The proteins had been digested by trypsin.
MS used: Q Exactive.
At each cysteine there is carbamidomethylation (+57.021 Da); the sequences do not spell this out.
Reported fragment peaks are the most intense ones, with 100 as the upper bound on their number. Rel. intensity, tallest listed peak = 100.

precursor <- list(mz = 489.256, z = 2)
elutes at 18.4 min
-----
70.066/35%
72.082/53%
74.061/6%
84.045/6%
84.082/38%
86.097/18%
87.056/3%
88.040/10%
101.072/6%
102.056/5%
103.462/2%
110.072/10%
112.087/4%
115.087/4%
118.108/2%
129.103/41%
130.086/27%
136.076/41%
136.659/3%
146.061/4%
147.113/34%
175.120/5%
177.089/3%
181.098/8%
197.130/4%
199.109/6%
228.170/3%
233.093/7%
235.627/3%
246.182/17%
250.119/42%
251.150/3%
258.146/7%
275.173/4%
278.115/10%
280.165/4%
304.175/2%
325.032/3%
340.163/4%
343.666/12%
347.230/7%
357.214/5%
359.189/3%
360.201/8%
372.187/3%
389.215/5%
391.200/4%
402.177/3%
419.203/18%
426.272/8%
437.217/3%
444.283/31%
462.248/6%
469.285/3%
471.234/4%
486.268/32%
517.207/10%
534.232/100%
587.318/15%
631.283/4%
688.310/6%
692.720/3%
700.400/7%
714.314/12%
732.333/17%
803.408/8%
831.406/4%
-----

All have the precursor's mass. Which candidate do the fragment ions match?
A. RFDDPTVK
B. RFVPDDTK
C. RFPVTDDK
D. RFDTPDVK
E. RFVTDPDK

A

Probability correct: 99%
Peak labels: 534.23 (b4), 72.08 (imm(V)), 129.10 (y1-H2O), 84.08 (imm(K-NH3)), 70.07 (imm(P)), 147.11 (y1), 444.28 (y4), 130.09 (y1-NH3), 419.20 (b3), 246.18 (y2), 732.33 (b6), 517.21 (b4-NH3), 88.04 (imm(D)), 181.10 (internal PT-H2O), 803.41 (a7), 426.27 (y4-H2O), 347.23 (y3), 199.11 (internal PT), 74.06 (imm(T)), 631.28 (b5), 112.09 (imm(R-NH3)), 831.41 (b7), 228.17 (y2-H2O), 402.18 (b3-NH3), 304.18 (b2)